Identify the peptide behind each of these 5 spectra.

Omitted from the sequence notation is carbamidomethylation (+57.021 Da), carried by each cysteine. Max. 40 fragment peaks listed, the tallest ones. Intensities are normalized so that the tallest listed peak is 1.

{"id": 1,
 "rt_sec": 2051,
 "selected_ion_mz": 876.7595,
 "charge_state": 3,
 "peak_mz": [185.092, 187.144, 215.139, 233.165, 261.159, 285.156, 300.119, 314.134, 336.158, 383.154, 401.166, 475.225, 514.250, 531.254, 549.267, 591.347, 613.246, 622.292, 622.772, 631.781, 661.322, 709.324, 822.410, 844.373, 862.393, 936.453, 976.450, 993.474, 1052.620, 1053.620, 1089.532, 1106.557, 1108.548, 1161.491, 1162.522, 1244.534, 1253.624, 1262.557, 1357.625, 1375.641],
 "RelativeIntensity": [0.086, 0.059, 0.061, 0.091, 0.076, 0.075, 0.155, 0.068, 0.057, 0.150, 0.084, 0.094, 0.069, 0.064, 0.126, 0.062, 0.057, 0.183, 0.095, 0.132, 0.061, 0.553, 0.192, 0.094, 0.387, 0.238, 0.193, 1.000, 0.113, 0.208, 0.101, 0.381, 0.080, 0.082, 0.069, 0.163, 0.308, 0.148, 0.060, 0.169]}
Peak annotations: 475.225: y4, 622.292: y5 +F, 709.324: y6 +S, 822.410: y7 +L, 936.453: y8 +N, 993.474: y9 +G, 1106.557: y10 +L, 1253.624: y11 +F, 549.267: b5, 862.393: b8 +PSE, 1262.557: b12, 631.781: b12++, 1375.641: b13 +L, 976.450: y9-NH3, 1089.532: y10-NH3, 531.254: b5-H2O, 1244.534: b12-H2O, 622.772: b12-H2O++, 1357.625: b13-H2O, 185.092: int(PS), 187.144: int(TL-CO), 215.139: int(TL), 233.165: int(LF-CO), 261.159: int(LF), 285.156: int(LGN), 300.119: int(PSD), 314.134: int(DTP), 401.166: int(DTPS), 514.250: int(PSDTL), 613.246: int(PSEPSD), 661.322: int(PSDTLF)
Call: KFGDTPSEPSDTLFLGNLSFNADR
Conf.: 99%
Matched intensity: 86%
Backbone bonds with an ion: 11 of 23
Order not fixed by the main ion series: K1-T5, P6-E8, P9-T12, N21-R24

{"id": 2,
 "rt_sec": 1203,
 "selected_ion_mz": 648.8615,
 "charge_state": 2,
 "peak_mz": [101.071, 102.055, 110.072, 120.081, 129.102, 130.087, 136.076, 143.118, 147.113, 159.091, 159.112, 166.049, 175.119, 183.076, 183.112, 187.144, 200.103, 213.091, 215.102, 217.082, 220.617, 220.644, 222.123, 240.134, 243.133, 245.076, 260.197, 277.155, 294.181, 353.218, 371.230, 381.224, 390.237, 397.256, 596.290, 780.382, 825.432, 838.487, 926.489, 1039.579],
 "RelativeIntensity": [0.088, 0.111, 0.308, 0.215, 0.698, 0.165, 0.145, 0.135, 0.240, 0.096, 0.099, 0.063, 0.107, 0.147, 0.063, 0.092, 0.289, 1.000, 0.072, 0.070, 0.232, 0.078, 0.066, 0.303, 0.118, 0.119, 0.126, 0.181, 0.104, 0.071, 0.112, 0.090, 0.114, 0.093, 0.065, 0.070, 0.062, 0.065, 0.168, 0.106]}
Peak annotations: 147.113: y1 +K, 260.197: y2 +L, 397.256: y3 +H, 926.489: y8, 1039.579: y9 +I, 371.230: b3 +EKI, 129.102: y1-H2O, 130.087: y1-NH3, 240.134: b2-H2O, 353.218: b3-H2O, 102.055: a1, 110.072: immonium H
Call: EKITDEIAHLK
Conf.: 99%
Matched intensity: 38%
Backbone bonds with an ion: 5 of 10
Order not fixed by the main ion series: E1-K2, T4-A8

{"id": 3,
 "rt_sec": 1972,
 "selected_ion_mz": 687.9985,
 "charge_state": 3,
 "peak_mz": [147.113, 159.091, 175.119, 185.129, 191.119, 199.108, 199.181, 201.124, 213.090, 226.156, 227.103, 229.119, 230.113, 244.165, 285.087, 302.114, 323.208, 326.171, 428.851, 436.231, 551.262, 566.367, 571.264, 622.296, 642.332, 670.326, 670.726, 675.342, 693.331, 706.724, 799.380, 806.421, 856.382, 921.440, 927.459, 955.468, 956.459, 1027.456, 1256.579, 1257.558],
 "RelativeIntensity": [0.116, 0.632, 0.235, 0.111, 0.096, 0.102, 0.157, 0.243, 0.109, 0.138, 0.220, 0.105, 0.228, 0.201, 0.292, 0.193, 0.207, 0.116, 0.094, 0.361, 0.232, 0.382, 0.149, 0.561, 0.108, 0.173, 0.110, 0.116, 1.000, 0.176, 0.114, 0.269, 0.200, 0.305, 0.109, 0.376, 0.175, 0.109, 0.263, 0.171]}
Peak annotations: 175.119: y1 +R, 436.231: y3 +NF, 551.262: y4 +D, 622.296: y5 +A, 693.331: y6 +A, 806.421: y7 +I, 921.440: y8 +D, 230.113: b2 +TQ, 571.264: b5 +FGH, 670.326: b6 +V, 799.380: b7 +E, 856.382: b8 +G, 955.468: b9 +V, 1256.579: b11 +WD, 213.090: b2-NH3, 185.129: int(IA), 201.124: int(VE-CO), 229.119: int(VE), 302.114: int(WD), 159.091: immonium W
Call: TQFGHVEGVWDIAADNFR
Conf.: 99%
Matched intensity: 65%
Backbone bonds with an ion: 13 of 17
Order not fixed by the main ion series: T1-Q2, F3-H5, N16-F17

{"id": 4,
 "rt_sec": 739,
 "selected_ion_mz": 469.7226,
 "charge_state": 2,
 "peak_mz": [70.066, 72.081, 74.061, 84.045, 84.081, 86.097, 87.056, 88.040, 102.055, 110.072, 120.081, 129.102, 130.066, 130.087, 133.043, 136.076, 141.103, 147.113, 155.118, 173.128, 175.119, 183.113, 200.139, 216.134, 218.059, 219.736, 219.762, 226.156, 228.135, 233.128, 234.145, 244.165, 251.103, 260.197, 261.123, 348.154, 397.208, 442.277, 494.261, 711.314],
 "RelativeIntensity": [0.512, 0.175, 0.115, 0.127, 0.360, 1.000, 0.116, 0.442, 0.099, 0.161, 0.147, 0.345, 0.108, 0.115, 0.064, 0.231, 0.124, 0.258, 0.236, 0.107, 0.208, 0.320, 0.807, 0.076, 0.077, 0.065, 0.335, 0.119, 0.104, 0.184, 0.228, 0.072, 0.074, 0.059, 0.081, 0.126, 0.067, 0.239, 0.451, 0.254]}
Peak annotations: 147.113: y1 +K, 234.145: y2 +S, 397.208: y3 +Y, 494.261: y4 +P, 711.314: y6 +GC, 228.135: b2 +NL, 129.102: y1-H2O, 130.087: y1-NH3, 216.134: y2-H2O, 87.056: a1, 200.139: a2, 218.059: int(GC), 233.128: int(PY-CO), 251.103: int(YS), 261.123: int(PY), 348.154: int(PYS), 70.066: immonium P, 84.081: immonium K-NH3, 86.097: immonium L/I, 133.043: immonium C(cam), 136.076: immonium Y
Call: NLGCPYSK
Conf.: 99%
Matched intensity: 63%
Backbone bonds with an ion: 5 of 7
Order not fixed by the main ion series: N1-L2, G3-C4

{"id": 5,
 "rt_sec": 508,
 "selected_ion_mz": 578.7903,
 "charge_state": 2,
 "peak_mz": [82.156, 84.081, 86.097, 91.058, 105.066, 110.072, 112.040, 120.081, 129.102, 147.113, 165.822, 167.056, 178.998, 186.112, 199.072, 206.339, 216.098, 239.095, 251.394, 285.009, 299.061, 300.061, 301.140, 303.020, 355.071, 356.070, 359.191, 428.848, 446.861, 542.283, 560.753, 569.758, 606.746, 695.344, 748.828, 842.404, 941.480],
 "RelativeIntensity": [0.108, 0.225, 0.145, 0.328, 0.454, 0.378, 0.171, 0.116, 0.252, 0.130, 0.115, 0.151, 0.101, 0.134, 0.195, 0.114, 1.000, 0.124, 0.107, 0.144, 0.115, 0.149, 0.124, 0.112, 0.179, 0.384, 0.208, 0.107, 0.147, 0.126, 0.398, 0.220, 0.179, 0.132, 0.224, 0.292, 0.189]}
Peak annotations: 147.113: y1 +K, 359.191: y3 +PD, 695.344: y6 +AQH, 842.404: y7 +F, 941.480: y8 +V, 216.098: b2 +SQ, 129.102: y1-H2O, 199.072: b2-NH3, 84.081: immonium K-NH3, 110.072: immonium H, 120.081: immonium F
Call: SQVFAQHPDK
Conf.: 90%
Matched intensity: 40%
Backbone bonds with an ion: 5 of 9
Order not fixed by the main ion series: S1-Q2, A5-H7, P8-D9

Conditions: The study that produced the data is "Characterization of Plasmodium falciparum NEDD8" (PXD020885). This sample is of Saccharomyces cerevisiae origin. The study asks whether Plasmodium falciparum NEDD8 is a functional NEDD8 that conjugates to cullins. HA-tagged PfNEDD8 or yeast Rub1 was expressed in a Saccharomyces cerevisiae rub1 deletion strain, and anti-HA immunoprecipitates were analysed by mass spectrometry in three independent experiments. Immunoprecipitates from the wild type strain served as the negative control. Anti-HA immunoprecipitation from yeast lysates; eluates run briefly into a 12% SDS-PAGE gel, single band excised, reduced, alkylated and trypsin digested in-gel, C18 ZipTip desalted; LC-MS/MS on a Q Exactive HF with HCD fragmentation. Experimental condition: strain: BY4741; material: anti-HA immunoprecipitate of cell lysate; genotype: rub1 deletion expressing HA-tagged yeast Rub1; treatment: anti-HA immunoprecipitation; medium: YPD; extract: in-gel tryptic digest. Digestion was done with trypsin. Run on Q Exactive HF, fragmented with HCD.